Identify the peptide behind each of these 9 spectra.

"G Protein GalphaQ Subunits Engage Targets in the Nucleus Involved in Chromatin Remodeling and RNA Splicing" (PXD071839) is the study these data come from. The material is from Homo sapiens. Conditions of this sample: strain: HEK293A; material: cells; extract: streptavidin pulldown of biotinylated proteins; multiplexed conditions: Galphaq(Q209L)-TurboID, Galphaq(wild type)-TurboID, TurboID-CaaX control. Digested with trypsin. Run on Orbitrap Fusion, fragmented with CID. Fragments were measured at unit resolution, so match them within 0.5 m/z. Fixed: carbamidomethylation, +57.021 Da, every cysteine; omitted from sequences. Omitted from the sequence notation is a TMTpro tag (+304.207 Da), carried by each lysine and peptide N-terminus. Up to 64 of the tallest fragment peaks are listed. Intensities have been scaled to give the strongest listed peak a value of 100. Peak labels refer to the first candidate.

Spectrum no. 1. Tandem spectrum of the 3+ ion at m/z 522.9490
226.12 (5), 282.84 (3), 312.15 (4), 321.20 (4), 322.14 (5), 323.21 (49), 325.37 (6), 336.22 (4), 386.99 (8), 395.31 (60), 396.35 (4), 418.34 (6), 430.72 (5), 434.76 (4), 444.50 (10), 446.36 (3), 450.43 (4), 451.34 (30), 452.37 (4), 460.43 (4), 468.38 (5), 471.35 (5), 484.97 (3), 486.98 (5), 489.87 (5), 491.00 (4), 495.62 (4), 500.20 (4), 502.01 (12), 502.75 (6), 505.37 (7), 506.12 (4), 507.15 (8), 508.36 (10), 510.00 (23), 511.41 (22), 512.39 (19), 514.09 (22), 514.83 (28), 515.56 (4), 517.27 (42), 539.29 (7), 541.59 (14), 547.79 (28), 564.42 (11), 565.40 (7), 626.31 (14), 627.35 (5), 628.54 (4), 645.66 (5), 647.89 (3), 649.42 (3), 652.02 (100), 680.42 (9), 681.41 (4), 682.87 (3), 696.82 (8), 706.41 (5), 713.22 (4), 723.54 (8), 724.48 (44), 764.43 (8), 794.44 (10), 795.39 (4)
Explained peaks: 312.15 is y2+, 539.29 is y4+, 626.31 is y5+, 444.50 is y7++, 502.01 is y8++, 418.34 is b1+, 680.42 is b3+, 794.44 is b4+, 514.83 is b6++, 517.27 is precursor-H2O+++, 627.35 is y5+ M+1, 681.41 is b3+ M+1, 795.39 is b4+ M+1
Candidate: IFDNFSNLHR
How sure: almost certain, 99%
Other contenders: -
Error: -1.5 ppm | Matched intensity: 20% | Observed mass: 1565.825 Da

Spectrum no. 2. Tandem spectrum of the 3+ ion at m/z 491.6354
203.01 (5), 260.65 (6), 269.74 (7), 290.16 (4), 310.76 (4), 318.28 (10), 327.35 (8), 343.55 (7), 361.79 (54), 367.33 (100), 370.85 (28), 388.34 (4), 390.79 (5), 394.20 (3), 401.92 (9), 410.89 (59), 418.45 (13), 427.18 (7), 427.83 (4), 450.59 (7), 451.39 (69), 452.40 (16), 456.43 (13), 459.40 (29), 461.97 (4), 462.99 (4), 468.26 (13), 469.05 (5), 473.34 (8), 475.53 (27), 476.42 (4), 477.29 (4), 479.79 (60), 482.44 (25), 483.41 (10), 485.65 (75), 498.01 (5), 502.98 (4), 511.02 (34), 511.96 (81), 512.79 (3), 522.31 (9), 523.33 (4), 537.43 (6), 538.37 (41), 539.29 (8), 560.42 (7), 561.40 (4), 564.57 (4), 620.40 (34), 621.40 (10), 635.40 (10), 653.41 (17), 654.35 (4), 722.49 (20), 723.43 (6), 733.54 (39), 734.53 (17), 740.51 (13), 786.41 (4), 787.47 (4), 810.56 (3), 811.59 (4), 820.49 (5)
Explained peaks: 451.39 is y1+, 538.37 is y2+, 269.74 is y2++, 653.41 is y3+, 327.35 is y3++, 740.51 is y4+, 370.85 is y4++, 620.40 is b3+, 733.54 is b4+, 367.33 is b4++, 820.49 is b5+, 410.89 is b5++, 468.26 is b6++, 511.96 is b7++, 635.40 is y3-H2O+, 418.45 is y5-H2O++, 401.92 is b5-H2O++, 459.40 is b6-H2O++, 485.65 is precursor-H2O+++, 452.40 is y1+ M+1, 539.29 is y2+ M+1, 621.40 is b3+ M+1, 654.35 is y3+ M+1, 734.53 is b4+ M+1
Candidate: TTLISDSK
How sure: almost certain, 99%
Other contenders: -
Error: +6.8 ppm | Matched intensity: 64% | Observed mass: 1471.884 Da

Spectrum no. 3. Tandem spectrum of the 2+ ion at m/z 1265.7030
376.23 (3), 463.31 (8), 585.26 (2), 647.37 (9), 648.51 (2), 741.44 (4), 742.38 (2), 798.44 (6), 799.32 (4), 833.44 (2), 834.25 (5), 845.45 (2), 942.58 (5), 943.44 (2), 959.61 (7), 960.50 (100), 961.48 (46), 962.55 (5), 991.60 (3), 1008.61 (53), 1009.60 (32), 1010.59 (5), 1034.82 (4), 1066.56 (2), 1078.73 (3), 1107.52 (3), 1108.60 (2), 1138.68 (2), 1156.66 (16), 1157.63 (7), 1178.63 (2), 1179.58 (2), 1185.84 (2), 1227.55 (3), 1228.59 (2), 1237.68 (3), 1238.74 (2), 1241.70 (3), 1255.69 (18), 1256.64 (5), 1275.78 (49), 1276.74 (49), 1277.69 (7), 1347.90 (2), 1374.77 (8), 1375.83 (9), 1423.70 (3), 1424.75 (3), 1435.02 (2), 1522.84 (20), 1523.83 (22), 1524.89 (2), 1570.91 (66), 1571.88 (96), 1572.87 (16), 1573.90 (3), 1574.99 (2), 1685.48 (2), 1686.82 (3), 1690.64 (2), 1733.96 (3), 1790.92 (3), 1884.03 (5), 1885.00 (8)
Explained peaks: 741.44 is y7+, 798.44 is y8+, 1008.61 is y10+, 1107.52 is y11+, 1178.63 is y12+, 1275.78 is y13+, 1374.77 is y14+, 1570.91 is y16+, 1884.03 is y19+, 1034.82 is y21++, 376.23 is b1+, 463.31 is b2+, 647.37 is b4+, 845.45 is b6+, 960.50 is b7+, 1156.66 is b9+, 1255.69 is b10+, 1423.70 is b12+, 1522.84 is b13+, 991.60 is y10-NH3+, 1138.68 is b9-H2O+, 1237.68 is b10-H2O+, 1227.55 is a10+, 648.51 is b4+ M+1, 742.38 is y7+ M+1, 961.48 is b7+ M+1, 1009.60 is y10+ M+1, 1108.60 is y11+ M+1, 1157.63 is b9+ M+1, 1179.58 is y12+ M+1, 1238.74 is b10-H2O+ M+1, 1256.64 is b10+ M+1, 1276.74 is y13+ M+1, 1424.75 is b12+ M+1, 1523.83 is b13+ M+1
Candidate: ASPSPTDPVVPAVPIGPPPAGFR
How sure: almost certain, 99%
Other contenders: -
Error: -0.1 ppm | Matched intensity: 73% | Observed mass: 2529.391 Da

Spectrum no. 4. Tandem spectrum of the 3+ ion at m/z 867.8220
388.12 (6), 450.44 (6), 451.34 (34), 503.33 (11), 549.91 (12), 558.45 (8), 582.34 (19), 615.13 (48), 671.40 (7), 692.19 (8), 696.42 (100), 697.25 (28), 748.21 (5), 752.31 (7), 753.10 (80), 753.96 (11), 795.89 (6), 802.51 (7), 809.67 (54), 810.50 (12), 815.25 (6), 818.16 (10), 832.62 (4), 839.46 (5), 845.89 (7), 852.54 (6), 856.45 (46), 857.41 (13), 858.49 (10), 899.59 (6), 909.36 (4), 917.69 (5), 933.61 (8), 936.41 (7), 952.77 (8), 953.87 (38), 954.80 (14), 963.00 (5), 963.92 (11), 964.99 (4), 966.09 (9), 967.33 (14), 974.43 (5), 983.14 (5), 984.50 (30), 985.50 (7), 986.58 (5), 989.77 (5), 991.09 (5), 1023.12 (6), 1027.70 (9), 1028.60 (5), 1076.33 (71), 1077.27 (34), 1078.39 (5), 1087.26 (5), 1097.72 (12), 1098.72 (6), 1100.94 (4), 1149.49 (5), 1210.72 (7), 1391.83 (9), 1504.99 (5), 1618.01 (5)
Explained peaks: 451.34 is y1+, 582.34 is y2+, 696.42 is y3+, 856.45 is y4+, 984.50 is y5+, 1210.72 is y7+, 503.33 is b2+, 899.59 is b6+, 558.45 is b8++, 615.13 is b9++, 1391.83 is b10+, 1504.99 is b11+, 753.10 is b11++, 1618.01 is b12+, 809.67 is b12++, 953.87 is b14++, 1076.33 is b16++, 839.46 is y4-NH3+, 1097.72 is y6+ or b8-H2O+, 697.25 is y3+ M+1, 857.41 is y4+ M+1, 985.50 is y5+ M+1
Candidate: VVPVSLSELYLLQCNMK
How sure: almost certain, 99%
Other contenders: -
Error: -4.8 ppm | Matched intensity: 66% | Observed mass: 2600.444 Da

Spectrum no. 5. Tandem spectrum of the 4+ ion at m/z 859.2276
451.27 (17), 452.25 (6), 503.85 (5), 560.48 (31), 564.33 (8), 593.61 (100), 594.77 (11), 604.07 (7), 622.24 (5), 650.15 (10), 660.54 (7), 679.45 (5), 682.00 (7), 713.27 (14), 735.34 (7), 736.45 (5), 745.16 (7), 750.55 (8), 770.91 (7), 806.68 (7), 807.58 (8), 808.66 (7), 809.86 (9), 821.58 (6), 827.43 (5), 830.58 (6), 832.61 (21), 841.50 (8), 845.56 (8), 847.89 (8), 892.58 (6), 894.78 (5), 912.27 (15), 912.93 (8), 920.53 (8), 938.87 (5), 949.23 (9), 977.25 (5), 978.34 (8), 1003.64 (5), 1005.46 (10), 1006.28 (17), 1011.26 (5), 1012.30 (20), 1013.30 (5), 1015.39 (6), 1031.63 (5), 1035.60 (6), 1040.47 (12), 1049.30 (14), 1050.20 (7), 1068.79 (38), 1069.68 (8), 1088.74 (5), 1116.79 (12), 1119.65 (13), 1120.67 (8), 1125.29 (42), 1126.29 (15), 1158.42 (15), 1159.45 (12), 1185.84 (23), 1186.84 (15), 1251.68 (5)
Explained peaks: 451.27 is y1+, 564.33 is y2+, 679.45 is y3+, 807.58 is y4+, 920.53 is y5+, 1088.74 is y7+, 1185.84 is y8+, 593.61 is y8++, 650.15 is y9++, 977.25 is y15++, 1005.46 is y16++, 1049.30 is y17++, 1158.42 is y19++, 821.58 is b4+, 892.58 is b5+, 1119.65 is b7+, 560.48 is b7++, 912.27 is b14++, 1012.30 is b16++, 1068.79 is b17++, 1125.29 is b18++, 1120.67 is b7+ M+1, 1186.84 is y8+ M+1
Candidate: FQQLANISMSGNNLAEILPPALQDIK
How sure: almost certain, 99%
Other contenders: -
Error: -3.6 ppm | Matched intensity: 56% | Observed mass: 3432.881 Da

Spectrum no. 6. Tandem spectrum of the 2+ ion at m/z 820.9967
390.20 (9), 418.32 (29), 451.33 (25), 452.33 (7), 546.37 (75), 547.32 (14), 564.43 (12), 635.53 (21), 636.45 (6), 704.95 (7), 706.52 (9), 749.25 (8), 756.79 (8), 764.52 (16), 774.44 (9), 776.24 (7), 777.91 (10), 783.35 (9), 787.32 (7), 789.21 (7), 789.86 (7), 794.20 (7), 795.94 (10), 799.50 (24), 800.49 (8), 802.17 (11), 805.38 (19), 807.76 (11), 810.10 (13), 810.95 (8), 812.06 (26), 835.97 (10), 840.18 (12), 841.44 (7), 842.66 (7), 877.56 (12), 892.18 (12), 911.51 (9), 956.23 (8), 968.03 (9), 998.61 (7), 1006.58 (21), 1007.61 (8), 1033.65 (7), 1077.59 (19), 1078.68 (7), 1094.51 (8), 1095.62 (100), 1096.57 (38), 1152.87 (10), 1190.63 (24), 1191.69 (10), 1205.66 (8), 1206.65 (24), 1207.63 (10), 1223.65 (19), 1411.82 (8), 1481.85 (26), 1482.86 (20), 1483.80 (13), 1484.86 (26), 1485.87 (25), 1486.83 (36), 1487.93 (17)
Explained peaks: 451.33 is y1+, 564.43 is y2+, 635.53 is y3+, 764.52 is y4+, 911.51 is y5+, 998.61 is y6+, 1095.62 is y7+, 1223.65 is y8+, 418.32 is b1+, 546.37 is b2+, 877.56 is b5+, 1006.58 is b6+, 1077.59 is b7+, 1190.63 is b8+, 1205.66 is y8-H2O+, 1206.65 is y8-NH3+, 812.06 is precursor-H2O++, 452.33 is y1+ M+1, 547.32 is b2+ M+1, 636.45 is y3+ M+1, 1007.61 is b6+ M+1, 1096.57 is y7+ M+1, 1191.69 is b8+ M+1, 1207.63 is y8-NH3+ M+1
Candidate: LQPSFEALK
How sure: almost certain, 99%
Other contenders: -
Error: -0.4 ppm | Matched intensity: 53% | Observed mass: 1639.979 Da

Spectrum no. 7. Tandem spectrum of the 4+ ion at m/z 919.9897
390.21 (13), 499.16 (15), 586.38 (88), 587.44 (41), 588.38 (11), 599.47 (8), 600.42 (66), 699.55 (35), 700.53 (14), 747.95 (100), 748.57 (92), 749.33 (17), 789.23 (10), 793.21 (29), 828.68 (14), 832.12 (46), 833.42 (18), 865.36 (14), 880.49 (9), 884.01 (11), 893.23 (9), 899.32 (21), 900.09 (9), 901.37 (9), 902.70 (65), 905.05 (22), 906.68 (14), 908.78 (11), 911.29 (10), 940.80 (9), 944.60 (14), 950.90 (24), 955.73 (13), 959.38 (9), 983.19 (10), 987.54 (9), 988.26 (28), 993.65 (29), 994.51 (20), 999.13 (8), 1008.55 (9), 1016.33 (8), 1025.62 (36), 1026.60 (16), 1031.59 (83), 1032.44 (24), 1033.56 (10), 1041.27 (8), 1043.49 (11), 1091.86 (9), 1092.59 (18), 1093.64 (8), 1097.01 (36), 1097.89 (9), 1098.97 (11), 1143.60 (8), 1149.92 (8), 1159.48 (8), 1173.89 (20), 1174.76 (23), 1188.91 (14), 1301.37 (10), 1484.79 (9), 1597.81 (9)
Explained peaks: 390.21 is y3+, 586.38 is y5+, 699.55 is y6+, 828.68 is y7+, 1143.60 is y10+, 959.38 is y18++, 1043.49 is y20++, 833.42 is b6+, 747.95 is b10++, 832.12 is b12++, 880.49 is b13++, 944.60 is b14++, 988.26 is b15++, 1031.59 is b16++, 1188.91 is b19++, 999.13 is y19-H2O++, 587.44 is y5+ M+1, 700.53 is y6+ M+1
Candidate: SPSLSGASAKPAPQSSENAGTSDLELPVSQR
How sure: highly likely, 90%
Other contenders: -
Error: +2.6 ppm | Matched intensity: 39% | Observed mass: 3675.930 Da

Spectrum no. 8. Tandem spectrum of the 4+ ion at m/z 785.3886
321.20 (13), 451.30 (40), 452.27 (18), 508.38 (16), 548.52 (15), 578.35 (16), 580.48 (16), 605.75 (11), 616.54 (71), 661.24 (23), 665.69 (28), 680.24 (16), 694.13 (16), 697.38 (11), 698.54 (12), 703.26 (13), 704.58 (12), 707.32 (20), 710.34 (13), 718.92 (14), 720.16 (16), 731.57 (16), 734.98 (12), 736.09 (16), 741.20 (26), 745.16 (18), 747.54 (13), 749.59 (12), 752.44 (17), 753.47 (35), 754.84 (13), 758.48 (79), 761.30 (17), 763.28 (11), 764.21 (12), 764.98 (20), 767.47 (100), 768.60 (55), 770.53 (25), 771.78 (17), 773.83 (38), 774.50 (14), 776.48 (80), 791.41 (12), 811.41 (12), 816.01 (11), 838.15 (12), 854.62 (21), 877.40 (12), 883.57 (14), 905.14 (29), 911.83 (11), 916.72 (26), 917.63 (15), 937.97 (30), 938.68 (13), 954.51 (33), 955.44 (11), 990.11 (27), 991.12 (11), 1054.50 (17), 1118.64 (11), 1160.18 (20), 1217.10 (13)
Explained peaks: 578.35 is y5+, 707.32 is y6+, 905.14 is y15++, 954.51 is y16++, 990.11 is y17++, 1118.64 is y19++, 661.24 is b4+, 774.50 is b5+, 1160.18 is b18++
Candidate: IGGELEEQAVMLEDFSHELESTQSR
How sure: highly likely, 90%
Other contenders: -
Error: +3.4 ppm | Matched intensity: 14% | Observed mass: 3137.525 Da

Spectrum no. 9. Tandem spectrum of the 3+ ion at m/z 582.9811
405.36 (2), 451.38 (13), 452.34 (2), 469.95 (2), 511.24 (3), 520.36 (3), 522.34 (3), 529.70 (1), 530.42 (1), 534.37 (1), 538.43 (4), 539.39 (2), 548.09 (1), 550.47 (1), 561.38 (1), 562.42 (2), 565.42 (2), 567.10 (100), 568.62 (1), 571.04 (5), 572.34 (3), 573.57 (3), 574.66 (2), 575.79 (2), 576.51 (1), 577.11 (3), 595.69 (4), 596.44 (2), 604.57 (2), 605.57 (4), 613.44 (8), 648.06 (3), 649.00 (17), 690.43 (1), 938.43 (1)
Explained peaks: 451.38 is y1+, 522.34 is y2+, 520.36 is b7++, 649.00 is b10++, 562.42 is y3-NH3+, 511.24 is b7-H2O++, 577.11 is precursor-H2O+++, 452.34 is y1+ M+1
Candidate: SMSQAETEGAK
How sure: highly likely, 90%
Other contenders: -
Error: +5.7 ppm | Matched intensity: 22% | Observed mass: 1745.921 Da